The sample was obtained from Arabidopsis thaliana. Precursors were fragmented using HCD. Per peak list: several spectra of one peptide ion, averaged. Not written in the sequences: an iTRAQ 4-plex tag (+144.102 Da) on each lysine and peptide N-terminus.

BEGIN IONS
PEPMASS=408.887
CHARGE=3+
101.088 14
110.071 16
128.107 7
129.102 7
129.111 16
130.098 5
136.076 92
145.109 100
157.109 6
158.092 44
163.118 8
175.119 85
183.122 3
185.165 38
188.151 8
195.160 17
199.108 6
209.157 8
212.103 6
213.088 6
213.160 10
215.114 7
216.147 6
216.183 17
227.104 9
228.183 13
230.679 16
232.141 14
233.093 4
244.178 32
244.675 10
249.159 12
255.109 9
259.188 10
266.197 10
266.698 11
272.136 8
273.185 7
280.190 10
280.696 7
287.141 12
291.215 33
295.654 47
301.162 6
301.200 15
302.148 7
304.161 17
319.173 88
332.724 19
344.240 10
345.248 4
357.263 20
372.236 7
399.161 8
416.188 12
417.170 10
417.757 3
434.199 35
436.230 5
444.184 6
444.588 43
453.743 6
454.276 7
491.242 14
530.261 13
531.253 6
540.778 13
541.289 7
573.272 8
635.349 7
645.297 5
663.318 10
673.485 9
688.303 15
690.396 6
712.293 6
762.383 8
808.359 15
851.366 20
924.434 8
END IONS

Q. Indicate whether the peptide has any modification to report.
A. No modifications to list.

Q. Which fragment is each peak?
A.
m/z 175.119: y1 +R
m/z 232.141: y2 +G
m/z 319.173: y3 +S
m/z 434.199: y4 +D
m/z 295.654: y5^2 +R
m/z 491.242: y8^2 +IYD
m/z 244.178: b1 +V
m/z 357.263: b2 +I
m/z 635.349: b4 +YD
m/z 453.743: b6^2 +RD
m/z 157.109: y1-H2O
m/z 158.092: y1-NH3
m/z 215.114: y2-NH3
m/z 301.162: y3-H2O
m/z 302.148: y3-NH3
m/z 416.188: y4-H2O
m/z 417.170: y4-NH3
m/z 573.272: y5-NH3
m/z 287.141: y5-NH3^2
m/z 688.303: y6-NH3
m/z 851.366: y7-NH3
m/z 216.183: a1
m/z 272.136: DR internal
m/z 129.111: imm(R)
m/z 136.076: imm(Y)
m/z 145.109: intact tag

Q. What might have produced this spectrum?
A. VIYDRDSGR
Confidence: 0.99

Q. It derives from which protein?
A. 29 kDa ribonucleoprotein, chloroplastic (CP29A, Q43349), residues 288 to 296; it is shared, with other genes numbering 1.

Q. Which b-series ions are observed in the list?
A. b1, b2, b4 and b6.

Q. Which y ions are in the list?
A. y1, y2, y3, y4, y5 and y8.